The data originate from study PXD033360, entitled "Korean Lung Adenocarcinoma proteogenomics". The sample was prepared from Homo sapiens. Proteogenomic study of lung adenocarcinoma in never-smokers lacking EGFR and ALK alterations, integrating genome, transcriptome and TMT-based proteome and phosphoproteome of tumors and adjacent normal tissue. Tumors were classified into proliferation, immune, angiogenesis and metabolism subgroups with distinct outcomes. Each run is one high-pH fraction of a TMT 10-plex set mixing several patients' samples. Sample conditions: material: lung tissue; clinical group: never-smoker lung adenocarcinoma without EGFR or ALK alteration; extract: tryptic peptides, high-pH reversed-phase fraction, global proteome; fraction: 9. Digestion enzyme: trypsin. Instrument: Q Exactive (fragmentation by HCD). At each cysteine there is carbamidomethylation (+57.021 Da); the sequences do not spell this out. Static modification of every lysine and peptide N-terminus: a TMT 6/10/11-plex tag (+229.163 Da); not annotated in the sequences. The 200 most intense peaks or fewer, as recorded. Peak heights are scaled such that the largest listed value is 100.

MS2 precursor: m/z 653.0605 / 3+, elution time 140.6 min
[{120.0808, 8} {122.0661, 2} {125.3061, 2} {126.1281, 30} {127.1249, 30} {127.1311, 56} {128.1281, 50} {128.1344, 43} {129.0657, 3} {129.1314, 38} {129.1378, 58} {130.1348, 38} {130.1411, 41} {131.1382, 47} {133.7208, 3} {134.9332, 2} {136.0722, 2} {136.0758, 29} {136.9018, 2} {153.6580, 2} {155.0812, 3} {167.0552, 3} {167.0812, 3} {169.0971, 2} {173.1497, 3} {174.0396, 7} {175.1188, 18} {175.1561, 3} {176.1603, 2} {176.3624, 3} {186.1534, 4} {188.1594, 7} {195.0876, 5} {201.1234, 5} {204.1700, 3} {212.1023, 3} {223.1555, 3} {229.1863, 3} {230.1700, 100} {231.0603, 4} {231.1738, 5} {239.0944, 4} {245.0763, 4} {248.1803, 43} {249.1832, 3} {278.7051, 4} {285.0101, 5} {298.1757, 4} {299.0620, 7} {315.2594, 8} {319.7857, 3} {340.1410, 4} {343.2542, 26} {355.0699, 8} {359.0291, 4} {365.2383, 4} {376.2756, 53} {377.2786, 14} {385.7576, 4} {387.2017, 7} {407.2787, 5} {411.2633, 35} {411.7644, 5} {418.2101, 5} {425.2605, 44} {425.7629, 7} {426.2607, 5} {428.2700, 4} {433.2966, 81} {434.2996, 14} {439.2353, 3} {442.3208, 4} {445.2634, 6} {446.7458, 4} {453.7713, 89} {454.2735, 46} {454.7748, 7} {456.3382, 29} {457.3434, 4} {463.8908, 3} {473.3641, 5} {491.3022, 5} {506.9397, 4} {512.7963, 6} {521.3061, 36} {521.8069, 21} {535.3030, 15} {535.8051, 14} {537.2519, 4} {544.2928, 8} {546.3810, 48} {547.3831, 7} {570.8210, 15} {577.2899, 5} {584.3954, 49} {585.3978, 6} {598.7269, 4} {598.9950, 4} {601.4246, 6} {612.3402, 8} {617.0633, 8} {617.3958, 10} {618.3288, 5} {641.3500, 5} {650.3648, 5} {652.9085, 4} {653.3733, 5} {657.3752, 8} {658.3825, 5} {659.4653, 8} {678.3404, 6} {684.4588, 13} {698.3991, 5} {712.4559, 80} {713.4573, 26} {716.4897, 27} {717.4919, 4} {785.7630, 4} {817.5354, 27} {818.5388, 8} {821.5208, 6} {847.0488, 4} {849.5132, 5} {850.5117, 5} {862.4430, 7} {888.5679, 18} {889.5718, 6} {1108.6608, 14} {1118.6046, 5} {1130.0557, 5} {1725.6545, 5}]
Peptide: ILQQHGYATGLIGK 99%
PTMs: only the fixed ones
Theoretical neutral mass: 1956.1562 Da
Share of listed intensity explained: 74%
Bonds covered: 13 of 13
Source protein: Arylsulfatase D (ARSD, P51689)
Position in protein: 135-148
Species: Homo sapiens
Observed mass: 1956.160 Da
Marked peaks: y1 +K (376.2756); y2 +G (433.2966); y3 +I (546.3810); y4 +L (659.4653); y5 +G (716.4897); y6 +T (817.5354); y7 +A (888.5679); y9 +GY (1108.6608); b1 +I (343.2542); b2 +L (456.3382); b3 +Q (584.3954); b4 +Q (712.4559); b5 +H (849.5132); b5^2 (425.2605); b6^2 +G (453.7713); b7^2 +Y (535.3030); b8^2 +A (570.8210); b9-H2O^2 (612.3402); a1 (315.2594); a4 (684.4588); a5 (821.5208); internal HG (195.0876); imm(Y) (136.0758); intact tag (230.1700); reporter ion (126.1281); reporter ion (127.1249); reporter ion (127.1311); reporter ion (128.1281); reporter ion (128.1344); reporter ion (129.1314); reporter ion (129.1378); reporter ion (130.1348); reporter ion (130.1411); reporter ion (131.1382); intact tag 13C (231.1738); y1 13C (377.2786); b5^2 13C (425.7629); b5^2 13C2 (426.2607); y2 13C (434.2996); b6^2 13C (454.2735); b6^2 13C2 (454.7748); b2 13C (457.3434); b7^2 13C (535.8051); y3 13C (547.3831); b3 13C (585.3978); b4 13C (713.4573); y5 13C (717.4919); y6 13C (818.5388); b5 13C (850.5117); y7 13C (889.5718)